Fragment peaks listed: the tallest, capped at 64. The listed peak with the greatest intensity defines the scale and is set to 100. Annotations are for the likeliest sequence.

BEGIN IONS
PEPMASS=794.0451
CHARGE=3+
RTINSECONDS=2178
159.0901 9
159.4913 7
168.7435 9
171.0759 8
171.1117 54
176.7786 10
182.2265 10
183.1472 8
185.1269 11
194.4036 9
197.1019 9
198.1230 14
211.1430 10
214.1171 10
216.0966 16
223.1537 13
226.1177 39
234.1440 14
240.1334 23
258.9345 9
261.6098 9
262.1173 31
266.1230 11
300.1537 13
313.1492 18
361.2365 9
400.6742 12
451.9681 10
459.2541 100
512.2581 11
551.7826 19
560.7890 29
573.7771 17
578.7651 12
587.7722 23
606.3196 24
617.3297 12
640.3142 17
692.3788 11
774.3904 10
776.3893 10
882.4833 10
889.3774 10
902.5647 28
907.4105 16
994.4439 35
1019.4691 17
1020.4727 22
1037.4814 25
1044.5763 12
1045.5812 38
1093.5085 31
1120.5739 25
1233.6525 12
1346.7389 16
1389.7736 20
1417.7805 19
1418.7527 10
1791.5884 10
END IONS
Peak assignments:
234.1440  y2
262.1173  b2
313.1492  int. PQS
459.2541  y4
512.2581  b4
578.7651  b9-H2O++
587.7722  b9++
606.3196  y5
640.3142  b5
907.4105  y8
994.4439  y9
1019.4691  b8-H2O
1037.4814  b8
1093.5085  y10
Call: FNLHQYFSHIVSGEDFPQSK
Est. probability: 0.99
Alternatives: none found
Calculated monoisotopic mass: 2379.1284 Da
Precursor mass error: -6.3 ppm
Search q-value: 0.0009
Source protein: HAD-superfamily hydrolase, subfamily IA, variant 3 (Fjoh_2777, A5FG63)
Measured neutral mass: 2379.113 Da

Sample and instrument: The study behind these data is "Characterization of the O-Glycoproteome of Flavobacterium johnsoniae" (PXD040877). Derived from Flavobacterium johnsoniae UW101. The sample: strain: UW101; material: soluble fraction; extract: SDS-PAGE gel bands, trypsin digest. Peptides were generated by digestion with trypsin. MS/MS acquired on Orbitrap Fusion Lumos.